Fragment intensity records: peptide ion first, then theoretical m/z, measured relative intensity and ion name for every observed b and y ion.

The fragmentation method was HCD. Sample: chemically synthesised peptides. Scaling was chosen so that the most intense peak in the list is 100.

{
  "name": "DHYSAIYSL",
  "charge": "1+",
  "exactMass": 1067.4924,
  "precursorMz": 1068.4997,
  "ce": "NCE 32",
  "peak_list": [[253.093,100,"b2"],[416.156,91,"b3"],[503.188,44,"b4"],[574.226,82,"b5"],[687.310,67,"b6"],[850.373,17,"b7"],[937.405,7,"b8"]]
}

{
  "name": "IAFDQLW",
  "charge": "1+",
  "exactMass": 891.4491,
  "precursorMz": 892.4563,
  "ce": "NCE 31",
  "peak_list": [[185.128,56,"b2"],[205.097,31,"y1"],[318.181,20,"y2"],[332.197,25,"b3"],[446.240,14,"y3"],[447.224,46,"b4"],[561.267,10,"y4"],[575.282,100,"b5"],[688.366,28,"b6"]]
}

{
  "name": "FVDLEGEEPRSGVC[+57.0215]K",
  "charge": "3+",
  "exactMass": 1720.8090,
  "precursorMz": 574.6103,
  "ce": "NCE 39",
  "peak_list": [[147.113,37,"y1"],[247.144,31,"b2"],[307.143,53,"y2"],[362.171,35,"b3"],[402.213,25,"y7++"],[406.212,3,"y3"],[463.233,4,"y4"],[466.735,5,"y8++"],[531.256,3,"y9++"],[550.265,9,"y5"],[559.767,27,"y10++"],[604.298,1,"b5"],[624.288,22,"y11++"],[680.830,9,"y12++"],[706.366,4,"y6"],[738.343,14,"y13++"],[787.878,2,"y14++"],[803.419,100,"y7"],[932.462,22,"y8"],[1061.504,12,"y9"],[1118.526,65,"y10"],[1247.568,30,"y11"],[1360.653,1,"y12"]]
}

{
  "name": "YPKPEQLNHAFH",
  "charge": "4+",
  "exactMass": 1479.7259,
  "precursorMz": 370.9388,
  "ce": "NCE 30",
  "peak_list": [[156.077,100,"y1"],[209.100,6,"y5+++"],[256.124,15,"y4++"],[303.145,39,"y2"],[372.190,5,"b6++"],[374.182,25,"y3"],[439.895,9,"y11+++"],[498.238,10,"y8++"],[511.241,25,"y4"],[546.765,78,"y9++"],[610.812,6,"y10++"],[625.284,19,"y5"],[738.368,11,"y6"],[866.427,8,"y7"],[995.469,14,"y8"]]
}

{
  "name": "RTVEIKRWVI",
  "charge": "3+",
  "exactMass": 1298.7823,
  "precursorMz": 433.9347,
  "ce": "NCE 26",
  "peak_list": [[132.102,24,"y1"],[231.170,2,"y2"],[243.637,2,"b4++"],[258.156,4,"b2"],[351.227,12,"y5++"],[357.224,22,"b3"],[407.769,80,"y6++"],[442.277,15,"b7++"],[486.267,100,"b4"],[521.824,6,"y8++"],[535.317,16,"b8++"],[572.348,2,"y9++"],[573.351,19,"y4"],[584.851,70,"b9++"],[599.351,12,"b5"],[701.446,26,"y5"],[814.530,7,"y6"],[943.572,1,"y7"]]
}

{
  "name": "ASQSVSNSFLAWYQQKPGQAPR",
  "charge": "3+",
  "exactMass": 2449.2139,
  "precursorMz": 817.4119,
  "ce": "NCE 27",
  "peak_list": [[159.076,5,"b2"],[272.172,7,"y2"],[287.135,4,"b3"],[343.209,5,"y3"],[374.167,11,"b4"],[473.235,3,"b5"],[505.281,2,"y9++"],[528.289,2,"y5"],[560.267,1,"b6"],[586.812,8,"y10++"],[625.342,50,"y6"],[679.852,13,"y11++"],[715.370,18,"y12++"],[753.437,10,"y7"],[761.342,2,"b8"],[771.912,13,"y13++"],[845.447,14,"y14++"],[881.495,8,"y8"],[888.963,20,"y15++"],[945.984,19,"y16++"],[989.500,100,"y17++"],[990.484,38,"b18++"],[1009.554,11,"y9"],[1039.034,22,"y18++"],[1082.550,43,"y19++"],[1138.558,4,"b21++"],[1146.580,3,"y20++"],[1172.617,16,"y10"],[1358.696,11,"y11"],[1429.734,8,"y12"],[1542.818,3,"y13"]]
}